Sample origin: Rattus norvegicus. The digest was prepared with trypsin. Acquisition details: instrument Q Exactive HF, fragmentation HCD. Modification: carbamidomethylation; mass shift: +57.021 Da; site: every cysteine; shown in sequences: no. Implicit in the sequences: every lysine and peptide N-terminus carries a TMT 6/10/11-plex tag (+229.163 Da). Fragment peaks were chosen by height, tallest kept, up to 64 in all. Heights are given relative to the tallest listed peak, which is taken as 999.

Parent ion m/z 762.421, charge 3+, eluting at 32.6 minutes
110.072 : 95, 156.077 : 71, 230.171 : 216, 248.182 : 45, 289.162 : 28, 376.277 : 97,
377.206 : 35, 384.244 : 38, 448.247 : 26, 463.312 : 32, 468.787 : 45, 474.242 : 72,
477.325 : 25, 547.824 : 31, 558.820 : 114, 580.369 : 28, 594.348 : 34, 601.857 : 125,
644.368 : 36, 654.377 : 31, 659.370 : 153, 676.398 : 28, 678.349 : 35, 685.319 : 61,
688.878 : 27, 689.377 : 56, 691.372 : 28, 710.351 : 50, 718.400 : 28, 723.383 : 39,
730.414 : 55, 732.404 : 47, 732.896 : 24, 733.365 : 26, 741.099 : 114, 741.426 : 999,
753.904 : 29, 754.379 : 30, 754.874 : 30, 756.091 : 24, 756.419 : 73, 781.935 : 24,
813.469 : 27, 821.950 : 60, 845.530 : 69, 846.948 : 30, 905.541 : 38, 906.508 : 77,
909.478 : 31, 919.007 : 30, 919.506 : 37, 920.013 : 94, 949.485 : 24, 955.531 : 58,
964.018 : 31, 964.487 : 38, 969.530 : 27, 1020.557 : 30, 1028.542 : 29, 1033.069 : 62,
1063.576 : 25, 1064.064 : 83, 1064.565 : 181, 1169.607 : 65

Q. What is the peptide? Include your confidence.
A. EDGEVKPYSVEMSK (fairly confident)

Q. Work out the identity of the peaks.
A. 230.171 [whole tag], 289.162 [y3-NH3++], 376.277 [y1], 463.312 [y2], 474.242 [b2], 558.820 [b6++], 594.348 [y3], 688.878 [b8++], 723.383 [y4], 732.404 [b9++], 756.419 [p-H2O+++], 781.935 [b10++], 813.469 [y10++], 906.508 [y12++], 909.478 [y6], 964.018 [y13++], 1169.607 [y8]

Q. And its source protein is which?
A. COMM domain containing 8 (Commd8, B0K015), residues 159 to 172.

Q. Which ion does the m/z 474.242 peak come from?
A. m/z 474.242 corresponds to b2, i.e. the first 2 residues (ED), charge 1+.